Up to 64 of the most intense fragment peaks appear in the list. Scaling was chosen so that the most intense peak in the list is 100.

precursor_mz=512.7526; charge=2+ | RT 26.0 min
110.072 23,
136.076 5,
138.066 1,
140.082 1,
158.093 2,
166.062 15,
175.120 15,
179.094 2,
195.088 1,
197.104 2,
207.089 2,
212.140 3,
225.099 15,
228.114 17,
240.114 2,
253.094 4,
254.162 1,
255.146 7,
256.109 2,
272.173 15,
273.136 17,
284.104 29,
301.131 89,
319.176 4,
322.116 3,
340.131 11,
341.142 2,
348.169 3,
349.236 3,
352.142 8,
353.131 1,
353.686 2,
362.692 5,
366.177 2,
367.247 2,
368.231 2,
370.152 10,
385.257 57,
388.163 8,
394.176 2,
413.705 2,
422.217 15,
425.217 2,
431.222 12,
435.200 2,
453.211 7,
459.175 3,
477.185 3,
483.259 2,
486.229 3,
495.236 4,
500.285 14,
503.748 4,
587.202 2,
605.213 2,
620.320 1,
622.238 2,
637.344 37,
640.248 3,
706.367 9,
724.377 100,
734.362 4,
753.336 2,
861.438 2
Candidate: YHSHDLPR [99%]
Mods: none | Monoisotopic mass: 1023.4886 Da | Error: +2.0 ppm | Backbone bonds with an ion: 7 of 7 | Protein match: Alpha-1,3-mannosyl-glycoprotein 4-beta-N-acetylglucosaminyltransferase C (MGAT4C, Q9UBM8) | Location: 264-271 | Order not shown by the fragments: none
Assignments: 110.072 imm(H), 136.076 imm(Y), 158.093 y1-NH3, 175.120 y1, 197.104 HS-CO internal, 207.089 HS-H2O internal, 225.099 HS internal, 253.094 HD internal, 254.162 y2-H2O, 255.146 y2-NH3, 272.173 y2, 273.136 a2, 301.131 b2, 319.176 y5(2+), 353.686 y6-H2O(2+), 362.692 y6(2+), 366.177 HDL internal, 367.247 y3-H2O, 368.231 y3-NH3, 370.152 b3-H2O, 385.257 y3, 388.163 b3, 422.217 y7-H2O(2+), 431.222 y7(2+), 453.211 SHDL internal, 477.185 HSHD internal, 483.259 y4-NH3, 500.285 y4, 503.748 p-H2O(2+), 620.320 y5-NH3, 622.238 b5-H2O, 637.344 y5, 640.248 b5, 706.367 y6-H2O, 724.377 y6, 753.336 b6, 861.438 y7

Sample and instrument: Sample origin: Homo sapiens. Dissociation method: HCD.